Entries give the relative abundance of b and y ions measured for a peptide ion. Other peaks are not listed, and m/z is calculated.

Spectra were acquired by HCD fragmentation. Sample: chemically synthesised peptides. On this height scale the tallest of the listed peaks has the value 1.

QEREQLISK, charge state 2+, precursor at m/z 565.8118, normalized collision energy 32
(147.113, 0.300) (y1)
(234.145, 1.000) (y2)
(258.108, 0.020) (b2)
(336.159, 0.140) (b5^2)
(347.229, 0.150) (y3)
(392.701, 0.230) (b6^2)
(414.210, 0.020) (b3)
(437.261, 0.030) (y7^2)
(449.243, 0.020) (b7^2)
(460.313, 0.040) (y4)
(492.759, 0.050) (b8^2)
(501.783, 0.020) (y8^2)
(543.252, 0.060) (b4)
(588.372, 0.010) (y5)
(671.311, 0.250) (b5)
(717.414, 0.020) (y6)
(784.395, 0.750) (b6)
(873.515, 0.010) (y7)
(897.479, 0.730) (b7)
(984.511, 0.210) (b8)

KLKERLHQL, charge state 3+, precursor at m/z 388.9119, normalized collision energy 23
(132.102, 0.125) (y1)
(260.160, 0.125) (y2)
(453.288, 1.000) (b7^2)
(462.275, 0.417) (y7^2)
(510.303, 0.375) (y4)
(517.317, 0.500) (b8^2)
(518.817, 1.000) (y8^2)

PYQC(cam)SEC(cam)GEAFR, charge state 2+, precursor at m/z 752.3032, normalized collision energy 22
(175.119, 0.170) (y1)
(261.123, 0.540) (b2)
(322.187, 0.150) (y2)
(389.182, 0.650) (b3)
(393.224, 0.290) (y3)
(522.267, 0.040) (y4)
(549.213, 0.240) (b4)
(558.216, 0.030) (y9^2)
(579.289, 0.270) (y5)
(622.245, 0.890) (y10^2)
(636.245, 0.090) (b5)
(703.777, 0.470) (y11^2)
(739.319, 0.370) (y6)
(765.287, 0.160) (b6)
(868.362, 0.220) (y7)
(925.318, 0.080) (b7)
(955.394, 0.540) (y8)
(1111.382, 0.150) (b9)
(1115.424, 1.000) (y9)
(1182.419, 0.080) (b10)
(1243.483, 0.780) (y10)
(1329.487, 0.090) (b11)
(1406.546, 0.170) (y11)

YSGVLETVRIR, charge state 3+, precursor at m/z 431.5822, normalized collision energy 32
(175.119, 0.110) (y1)
(251.103, 0.050) (b2)
(288.203, 0.030) (y2)
(322.714, 0.090) (y5^2)
(387.235, 0.060) (y6^2)
(443.777, 0.230) (y7^2)
(493.311, 0.070) (y8^2)
(521.822, 0.660) (y9^2)
(565.338, 1.000) (y10^2)
(644.420, 0.030) (y5)
(773.463, 0.050) (y6)
(886.547, 0.040) (y7)

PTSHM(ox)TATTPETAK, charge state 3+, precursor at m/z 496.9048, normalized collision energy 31
(147.113, 0.110) (y1)
(199.108, 0.080) (b2)
(212.103, 0.060) (b4^2)
(218.150, 0.070) (y2)
(273.150, 0.260) (y5^2)
(285.621, 0.300) (b5^2)
(319.198, 0.200) (y3)
(323.674, 0.040) (y6^2)
(336.145, 0.440) (b6^2)
(371.663, 0.240) (b7^2)
(422.187, 0.070) (b8^2)
(423.199, 0.200) (b4)
(448.240, 0.060) (y4)
(472.711, 0.030) (b9^2)
(545.293, 1.000) (y5)
(585.758, 0.020) (b11^2)
(602.287, 0.120) (y11^2)
(645.803, 0.120) (y12^2)
(646.341, 0.360) (y6)
(671.282, 0.040) (b6)
(696.327, 0.260) (y13^2)
(742.319, 0.100) (b7)
(747.388, 0.690) (y7)
(818.425, 0.230) (y8)
(843.367, 0.060) (b8)
(919.473, 0.180) (y9)
(944.414, 0.050) (b9)
(1066.509, 0.050) (y10)

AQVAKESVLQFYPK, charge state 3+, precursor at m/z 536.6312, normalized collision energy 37
(147.113, 0.160) (y1)
(200.103, 0.500) (b2)
(244.166, 1.000) (y2)
(299.171, 0.140) (b3)
(370.208, 0.050) (b4)
(407.229, 0.270) (y3)
(554.297, 0.170) (y4)
(619.843, 0.050) (y10^2)
(627.346, 0.060) (b6)
(655.361, 0.020) (y11^2)
(682.356, 0.180) (y5)
(714.378, 0.100) (b7)
(795.440, 0.240) (y6)
(813.446, 0.060) (b8)
(894.508, 0.050) (y7)
(981.540, 0.130) (y8)
(1110.583, 0.110) (y9)
(1238.678, 0.010) (y10)

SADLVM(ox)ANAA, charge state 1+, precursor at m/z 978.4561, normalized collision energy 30
(274.103, 1.000) (b3)
(387.187, 0.970) (b4)
(486.256, 0.590) (b5)
(493.208, 0.260) (y5)
(633.291, 0.390) (b6)
(704.328, 0.350) (b7)
(889.408, 0.320) (b9)

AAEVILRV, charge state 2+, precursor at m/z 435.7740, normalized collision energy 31
(118.086, 0.040) (y1)
(143.081, 0.540) (b2)
(250.681, 0.070) (y4^2)
(272.124, 0.290) (b3)
(274.187, 0.170) (y2)
(371.193, 0.060) (b4)
(387.271, 0.450) (y3)
(500.355, 1.000) (y4)
(599.424, 0.780) (y5)
(728.466, 0.700) (y6)
(753.462, 0.020) (b7)
(799.504, 0.130) (y7)

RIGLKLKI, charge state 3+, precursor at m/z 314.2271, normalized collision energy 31
(132.102, 0.150) (y1)
(260.197, 0.480) (y2)
(270.192, 0.160) (b2)
(327.214, 1.000) (b3)
(341.242, 0.160) (b6^2)
(373.281, 0.120) (y3)
(405.290, 0.070) (b7^2)
(440.298, 0.430) (b4)
(501.376, 0.090) (y4)
(568.393, 0.550) (b5)
(681.477, 0.150) (b6)

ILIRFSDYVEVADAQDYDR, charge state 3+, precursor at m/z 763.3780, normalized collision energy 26
(175.119, 0.190) (y1)
(227.175, 0.220) (b2)
(290.146, 0.080) (y2)
(340.259, 0.040) (b3)
(453.209, 0.100) (y3)
(477.202, 0.040) (y8^2)
(504.779, 0.130) (b8^2)
(526.736, 0.050) (y9^2)
(554.313, 0.200) (b9^2)
(568.236, 0.220) (y4)
(618.835, 0.650) (b10^2)
(668.369, 0.180) (b11^2)
(696.295, 0.340) (y5)
(703.888, 0.030) (b12^2)
(761.401, 0.040) (b13^2)
(767.332, 0.390) (y6)
(845.488, 0.150) (b7)
(882.359, 1.000) (y7)
(953.396, 0.870) (y8)
(974.937, 0.470) (y16^2)
(1008.551, 0.530) (b8)
(1031.479, 0.490) (y17^2)
(1052.464, 0.290) (y9)
(1088.021, 0.100) (y18^2)
(1107.620, 0.360) (b9)
(1181.507, 0.200) (y10)
(1236.662, 0.670) (b10)
(1335.731, 0.090) (b11)

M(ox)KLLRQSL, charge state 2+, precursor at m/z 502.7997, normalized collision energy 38
(132.102, 0.070) (y1)
(219.134, 0.050) (y2)
(276.138, 0.130) (b2)
(347.193, 0.020) (y3)
(389.222, 0.090) (b3)
(429.282, 0.050) (y7^2)
(502.306, 0.020) (b4)
(503.294, 0.320) (y4)
(616.378, 0.720) (y5)
(658.407, 0.010) (b5)
(729.462, 1.000) (y6)
(857.557, 0.150) (y7)